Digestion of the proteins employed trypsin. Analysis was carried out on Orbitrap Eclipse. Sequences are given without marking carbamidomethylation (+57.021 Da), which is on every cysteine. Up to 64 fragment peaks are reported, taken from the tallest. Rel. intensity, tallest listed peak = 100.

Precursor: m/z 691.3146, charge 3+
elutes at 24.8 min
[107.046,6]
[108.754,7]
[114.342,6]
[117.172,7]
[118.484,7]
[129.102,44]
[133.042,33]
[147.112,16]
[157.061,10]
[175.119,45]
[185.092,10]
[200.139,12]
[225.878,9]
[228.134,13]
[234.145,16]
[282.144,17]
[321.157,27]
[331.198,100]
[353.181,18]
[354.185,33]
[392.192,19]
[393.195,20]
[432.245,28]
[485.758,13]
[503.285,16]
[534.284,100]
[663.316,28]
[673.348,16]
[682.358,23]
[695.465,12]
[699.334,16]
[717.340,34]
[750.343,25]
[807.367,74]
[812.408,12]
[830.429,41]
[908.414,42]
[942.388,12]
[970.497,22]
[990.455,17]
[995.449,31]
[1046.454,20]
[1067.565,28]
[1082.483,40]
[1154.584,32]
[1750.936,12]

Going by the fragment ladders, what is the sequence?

Precursor: m/z 691.3146; charge: 3+; neutral mass: 2070.922 Da.

y series | from C-terminus | start H2O + H+ (19.018):
y1 147.112: +128.094 = K
y2 234.145: +87.033 = S
y3 331.198: +97.053 = P
y4 432.245: +101.047 = T
y5 503.285: +71.040 = A
y6 663.316: +160.031 = C(+57.02)
y7 750.343: +87.027 = S
y8 807.367: +57.024 = G
y9 908.414: +101.047 = T
y10 995.449: +87.035 = S
y11 1082.483: +87.034 = S
Last y ion to whole peptide (MH+): 989.45 = a gap, not read here

b series (read from the N-terminus; start 1.007, a proton):
b? 717.340: +716.333 = a gap, not read here
b? 830.429: +113.089 = L/I
b? 990.455: +160.026 = C(+57.02)

The steps fix <gap 716.333>LCSSTGSCATPSK, where a mass stands for residues that they leave open. Each L may be isoleucine.

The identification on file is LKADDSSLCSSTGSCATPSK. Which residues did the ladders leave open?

- LKADDSS: calculated 716.334, observed 716.333
Peptide mass: 2070.920 Da (calculated).

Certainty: very high
Ions assigned:
129.102  y1-H2O
133.042  C(cam) immonium
147.112  y1
185.092  internal PS
200.139  internal KA
234.145  y2
331.198  y3
432.245  y4
503.285  y5
663.316  y6
699.334  b7-H2O
717.340  b7
750.343  y7
807.367  y8
812.408  b8-H2O
830.429  b8
908.414  y9
990.455  b9
995.449  y10
1082.483  y11